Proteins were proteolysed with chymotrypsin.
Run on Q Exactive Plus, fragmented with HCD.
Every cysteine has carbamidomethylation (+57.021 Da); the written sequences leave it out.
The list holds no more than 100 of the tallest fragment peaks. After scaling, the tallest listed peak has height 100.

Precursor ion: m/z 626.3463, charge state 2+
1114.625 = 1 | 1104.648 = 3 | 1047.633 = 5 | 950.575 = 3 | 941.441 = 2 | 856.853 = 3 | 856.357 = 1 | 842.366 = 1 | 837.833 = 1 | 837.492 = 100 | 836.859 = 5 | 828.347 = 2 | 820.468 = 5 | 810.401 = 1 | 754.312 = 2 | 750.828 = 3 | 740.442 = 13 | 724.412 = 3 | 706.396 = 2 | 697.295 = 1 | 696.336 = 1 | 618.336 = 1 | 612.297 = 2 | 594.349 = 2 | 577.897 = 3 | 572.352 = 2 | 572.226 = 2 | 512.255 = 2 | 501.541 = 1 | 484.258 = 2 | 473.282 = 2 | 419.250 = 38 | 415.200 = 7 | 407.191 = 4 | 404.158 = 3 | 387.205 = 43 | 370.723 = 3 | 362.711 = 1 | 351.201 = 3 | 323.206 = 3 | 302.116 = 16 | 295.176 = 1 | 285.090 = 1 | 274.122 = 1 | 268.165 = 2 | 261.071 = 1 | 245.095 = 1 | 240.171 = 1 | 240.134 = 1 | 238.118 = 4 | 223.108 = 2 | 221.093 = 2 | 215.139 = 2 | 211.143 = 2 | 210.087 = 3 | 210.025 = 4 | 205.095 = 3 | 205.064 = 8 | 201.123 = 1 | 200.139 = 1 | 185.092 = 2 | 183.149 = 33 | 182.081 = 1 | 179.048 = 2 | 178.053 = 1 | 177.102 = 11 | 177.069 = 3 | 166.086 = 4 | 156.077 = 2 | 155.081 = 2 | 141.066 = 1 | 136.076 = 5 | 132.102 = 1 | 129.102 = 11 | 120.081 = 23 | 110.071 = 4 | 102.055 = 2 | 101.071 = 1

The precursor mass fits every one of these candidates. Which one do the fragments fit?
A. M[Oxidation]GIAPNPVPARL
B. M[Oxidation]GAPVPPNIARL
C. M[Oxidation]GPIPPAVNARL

C fits best.

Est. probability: 99%
Annotated peaks:
y1 132.102
b2-CH4SO 141.066
internal-GP 155.081
a2 177.069
internal-PI-CO 183.149
b2 205.064
internal-PI 211.143
b3-CH4SO 238.118
internal-GPI 268.165
a3 274.122
b3 302.116
b4-CH4SO 351.201
y7^2+ 370.723
a4 387.205
b4 415.200
y8^2+ 419.250
y4 473.282
a5 484.258
b5 512.255
y5 572.352
precursor-CH4SO^2+ 594.349
y7 740.442
y8-NH3 820.468
y8 837.492
y9 950.575
y10 1047.633
y11 1104.648